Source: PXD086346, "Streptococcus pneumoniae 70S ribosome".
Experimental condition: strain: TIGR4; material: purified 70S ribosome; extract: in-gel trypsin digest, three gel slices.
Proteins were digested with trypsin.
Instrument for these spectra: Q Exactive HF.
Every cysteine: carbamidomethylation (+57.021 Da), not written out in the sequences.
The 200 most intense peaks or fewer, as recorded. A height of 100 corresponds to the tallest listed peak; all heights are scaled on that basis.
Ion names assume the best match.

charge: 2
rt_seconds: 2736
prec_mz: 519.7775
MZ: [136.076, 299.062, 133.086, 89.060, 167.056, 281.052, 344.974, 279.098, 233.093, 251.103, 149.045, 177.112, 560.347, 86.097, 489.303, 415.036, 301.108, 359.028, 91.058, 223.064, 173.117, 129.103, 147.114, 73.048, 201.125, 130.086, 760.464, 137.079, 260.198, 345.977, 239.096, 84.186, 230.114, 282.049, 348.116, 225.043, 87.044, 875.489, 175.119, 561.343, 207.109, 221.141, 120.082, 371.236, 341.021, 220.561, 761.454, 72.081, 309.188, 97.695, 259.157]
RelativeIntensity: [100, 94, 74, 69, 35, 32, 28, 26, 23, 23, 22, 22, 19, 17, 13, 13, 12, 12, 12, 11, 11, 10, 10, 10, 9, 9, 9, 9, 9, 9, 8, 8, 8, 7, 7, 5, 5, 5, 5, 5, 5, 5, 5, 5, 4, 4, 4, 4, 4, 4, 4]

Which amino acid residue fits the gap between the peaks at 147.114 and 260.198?
Difference 113.084, in line with leucine or isoleucine (L/I) (residue mass 113.084).

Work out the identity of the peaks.
147.114: y1+ +K
260.198: y2+ +I
489.303: y4+ +TQ
560.347: y5+ +A
760.464: y7+ +SL
875.489: y8+ +D
279.098: b2+ +YD
129.103: y1-H2O+
130.086: y1-NH3+
371.236: y3-NH3+
348.116: b3-H2O+
251.103: a2+
86.097: L/I immonium
136.076: Y immonium
137.079: Y immonium iso1

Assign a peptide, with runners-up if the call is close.
YDSLATQIK (99%)

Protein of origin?
Mid-cell-anchored protein Z (mapZ, Q8DR55), residues 253 to 261.